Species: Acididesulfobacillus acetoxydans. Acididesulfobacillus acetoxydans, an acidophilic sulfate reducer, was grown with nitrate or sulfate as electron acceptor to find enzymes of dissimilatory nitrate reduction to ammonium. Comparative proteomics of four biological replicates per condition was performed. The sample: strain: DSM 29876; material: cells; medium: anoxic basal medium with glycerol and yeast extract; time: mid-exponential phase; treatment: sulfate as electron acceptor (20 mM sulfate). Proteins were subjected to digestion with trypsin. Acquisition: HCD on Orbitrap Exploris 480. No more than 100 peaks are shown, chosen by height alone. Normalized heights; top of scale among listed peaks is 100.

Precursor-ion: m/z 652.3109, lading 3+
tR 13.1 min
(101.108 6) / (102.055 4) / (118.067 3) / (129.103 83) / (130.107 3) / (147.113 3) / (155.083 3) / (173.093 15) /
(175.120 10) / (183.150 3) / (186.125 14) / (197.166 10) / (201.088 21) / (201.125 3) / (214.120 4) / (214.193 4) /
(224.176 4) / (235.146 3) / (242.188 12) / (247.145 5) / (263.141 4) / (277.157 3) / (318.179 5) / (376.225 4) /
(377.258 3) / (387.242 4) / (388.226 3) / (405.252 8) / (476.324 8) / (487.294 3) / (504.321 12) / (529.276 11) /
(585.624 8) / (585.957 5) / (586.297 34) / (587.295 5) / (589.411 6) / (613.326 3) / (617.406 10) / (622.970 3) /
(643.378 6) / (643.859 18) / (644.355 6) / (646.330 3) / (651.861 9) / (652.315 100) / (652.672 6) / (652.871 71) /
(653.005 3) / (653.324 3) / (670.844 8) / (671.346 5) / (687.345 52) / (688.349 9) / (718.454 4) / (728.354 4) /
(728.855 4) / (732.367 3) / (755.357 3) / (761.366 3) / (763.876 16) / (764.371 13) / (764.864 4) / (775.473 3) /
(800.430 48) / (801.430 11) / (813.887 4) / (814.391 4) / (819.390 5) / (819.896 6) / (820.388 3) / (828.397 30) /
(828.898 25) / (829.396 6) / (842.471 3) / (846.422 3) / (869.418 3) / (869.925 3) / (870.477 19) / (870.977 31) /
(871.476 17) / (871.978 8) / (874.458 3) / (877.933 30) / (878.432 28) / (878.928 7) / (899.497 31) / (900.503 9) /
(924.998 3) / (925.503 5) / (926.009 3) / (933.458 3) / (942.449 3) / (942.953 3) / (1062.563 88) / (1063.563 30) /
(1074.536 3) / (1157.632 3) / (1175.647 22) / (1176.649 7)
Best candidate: AEVEADDRYFQARQEK - 0.90
Modifications: none
Chemical formula: C83H127N25O30
Precursor error: -3.7 ppm
Bond coverage: 8 of 15
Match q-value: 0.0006
Protein: DnaD-like protein (DEACI_2524, A0A8S0WPD7)
Fragment ions:
- imm(K), 101.108
- imm(E), 102.055
- y1-H2O, 129.103
- y1-H2O isotope, 130.107
- y1, 147.113
- a2, 173.093
- b2, 201.088
- y14+++, 585.624
- y14+++ isotope, 585.957
- y9++, 613.326
- p+++, 652.315
- y10++, 670.844
- y10++ isotope, 671.346
- y11++, 728.354
- y11++ isotope, 728.855
- y12-NH3++, 755.357
- y12++, 763.876
- y12++ isotope, 764.371
- y13-H2O++, 819.390
- y13-H2O++ isotope, 819.896
- y13++, 828.397
- y13++ isotope, 828.898
- y13++ 2nd isotope, 829.396
- y14-NH3++, 869.418
- y14-NH3++ isotope, 869.925
- y14++, 877.933
- y14++ isotope, 878.432
- y14++ 2nd isotope, 878.928
- y15-H2O++, 933.458
- y15++, 942.449
- y15++ isotope, 942.953
Probable co-eluting peptide: KIYVITGPNGGGK/2 at m/z 652.38, with b2 242.188, y4 318.179, b3 405.252, b4 504.321, y6 529.276, y7 586.297, b5 617.406, y8 687.345, b6 718.454, b7 775.473, y9 800.430, y10 899.497, y11 1062.563, b12 1157.632, y12 1175.647